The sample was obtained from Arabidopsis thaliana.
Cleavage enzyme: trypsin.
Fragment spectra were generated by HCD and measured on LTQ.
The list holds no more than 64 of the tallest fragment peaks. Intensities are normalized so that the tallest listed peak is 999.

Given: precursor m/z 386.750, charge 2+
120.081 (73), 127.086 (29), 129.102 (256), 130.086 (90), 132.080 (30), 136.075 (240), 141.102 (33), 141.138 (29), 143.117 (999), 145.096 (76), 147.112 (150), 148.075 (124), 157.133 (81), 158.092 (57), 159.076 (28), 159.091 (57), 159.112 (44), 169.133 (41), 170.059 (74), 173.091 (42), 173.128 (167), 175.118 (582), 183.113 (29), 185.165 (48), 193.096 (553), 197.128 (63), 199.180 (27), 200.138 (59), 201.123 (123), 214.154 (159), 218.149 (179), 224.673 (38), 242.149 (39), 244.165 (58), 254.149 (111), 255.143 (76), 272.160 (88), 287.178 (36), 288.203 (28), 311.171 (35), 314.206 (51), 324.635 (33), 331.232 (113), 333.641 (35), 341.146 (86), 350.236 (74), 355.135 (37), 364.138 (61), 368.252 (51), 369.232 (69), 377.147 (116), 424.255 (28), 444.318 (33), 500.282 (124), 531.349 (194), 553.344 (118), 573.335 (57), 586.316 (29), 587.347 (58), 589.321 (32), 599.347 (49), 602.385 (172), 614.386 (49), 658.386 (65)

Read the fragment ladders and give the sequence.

Converting the precursor at m/z 386.750 (2+) to neutral mass gives 771.485 Da.

y ions: C-terminus first, starting mass water plus a proton (19.018):
y1 147.112: +128.094 = K
y2 218.149: +71.037 = A
y3 331.232: +113.083 = L/I
y4 444.318: +113.086 = L/I
y5 531.349: +87.031 = S
y6 602.385: +71.036 = A
Remaining mass between the last y ion and MH+: 170.11 = L/I with the terminal +57.02

We match the spectrum to [Carbamidomethyl]-LASIIAK, calculated mass 771.485 Da. Note that the steps do not separate L from I.

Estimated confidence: strong
Peaks accounted for: 129.102 y1-H2O | 130.086 y1-NH3 | 143.117 a1 | 147.112 y1 | 200.138 y2-H2O | 201.123 y2-NH3 | 214.154 a2 | 218.149 y2 | 242.149 b2 | 254.149 int(ASI-H2O) | 272.160 int(ASI) | 311.171 b3-H2O | 314.206 y3-NH3 | 331.232 y3 | 424.255 b4-H2O | 444.318 y4 | 531.349 y5 | 602.385 y6